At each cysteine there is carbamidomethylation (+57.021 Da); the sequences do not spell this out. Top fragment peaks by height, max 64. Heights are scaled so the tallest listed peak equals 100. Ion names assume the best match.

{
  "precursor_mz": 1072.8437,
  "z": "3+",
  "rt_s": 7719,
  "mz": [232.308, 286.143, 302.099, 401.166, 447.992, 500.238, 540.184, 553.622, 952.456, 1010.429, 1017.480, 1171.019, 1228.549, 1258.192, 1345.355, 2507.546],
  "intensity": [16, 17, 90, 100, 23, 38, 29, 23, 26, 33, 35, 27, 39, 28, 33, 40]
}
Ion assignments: 286.143: int(GEV); 302.099: b3; 401.166: b4; 500.238: b5; 1010.429: y8; 1017.480: y9-CH4SO; 1228.549: y10
Candidate sequences:
1. N(deam)GEVVEGEVSGVFLDTLLEFAEDETM(ox)EIK - 55%
Measured neutral mass: 3215.509 Da

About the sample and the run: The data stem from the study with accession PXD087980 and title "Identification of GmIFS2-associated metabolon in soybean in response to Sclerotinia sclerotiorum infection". The sample was prepared from Glycine max. Experimental condition: strain: Williams 82; material: stem; genotype: GmIFS2-YFP transgenic; treatment: Sclerotinia sclerotiorum infection; extract: anti-GFP co-immunoprecipitation. Proteins were proteolysed with trypsin. The mass spectrometer used for acquisition was Q Exactive.